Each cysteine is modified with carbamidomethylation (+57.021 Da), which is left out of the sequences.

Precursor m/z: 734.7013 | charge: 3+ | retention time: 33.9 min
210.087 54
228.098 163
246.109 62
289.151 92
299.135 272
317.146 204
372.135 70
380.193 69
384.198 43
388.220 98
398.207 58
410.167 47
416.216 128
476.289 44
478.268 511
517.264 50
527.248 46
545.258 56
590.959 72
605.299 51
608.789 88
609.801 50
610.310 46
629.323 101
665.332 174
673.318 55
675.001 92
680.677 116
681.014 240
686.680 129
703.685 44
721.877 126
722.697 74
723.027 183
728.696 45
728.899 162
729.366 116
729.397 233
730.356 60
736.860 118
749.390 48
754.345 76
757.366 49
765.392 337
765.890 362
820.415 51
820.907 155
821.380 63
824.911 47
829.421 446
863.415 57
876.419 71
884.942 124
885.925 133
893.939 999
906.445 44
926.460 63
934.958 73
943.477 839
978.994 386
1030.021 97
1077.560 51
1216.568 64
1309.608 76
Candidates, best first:
1) GSTAVEQSLIENSHRDPAYK (0.99)
Modified residues: none
Monoisotopic mass: 2201.0713 Da
Mass error: +4.9 ppm
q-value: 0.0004
Order not shown by the fragments: G1-S2, E11-H14, R15-D16, P17-K20
Assignments:
* 228.098 = b3-H2O
* 246.109 = b3
* 289.151 = a4
* 299.135 = b4-H2O
* 317.146 = b4
* 388.220 = a5
* 398.207 = b5-H2O
* 416.216 = b5
* 478.268 = y4
* 517.264 = a6
* 527.248 = b6-H2O
* 545.258 = b6
* 608.789 = y10²⁺
* 665.332 = y11²⁺
* 673.318 = b7
* 686.680 = y18³⁺
* 721.877 = y12²⁺
* 728.696 = precursor-H2O³⁺
* 749.390 = y6
* 765.392 = y13²⁺
* 765.890 = y13²⁺ M+1
* 820.415 = y14-H2O²⁺
* 820.907 = y14-NH3²⁺
* 829.421 = y14²⁺
* 884.942 = y15-H2O²⁺
* 893.939 = y15²⁺
* 934.958 = y16-NH3²⁺
* 943.477 = y16²⁺
* 978.994 = y17²⁺
* 1216.568 = y10

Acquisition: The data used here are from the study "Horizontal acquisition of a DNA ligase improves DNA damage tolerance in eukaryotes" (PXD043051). The biological material was derived from Adineta vaga. Recorded for this sample: material: whole animal soluble protein extract. Protein cleavage by trypsin. Spectra were acquired on timsTOF Pro.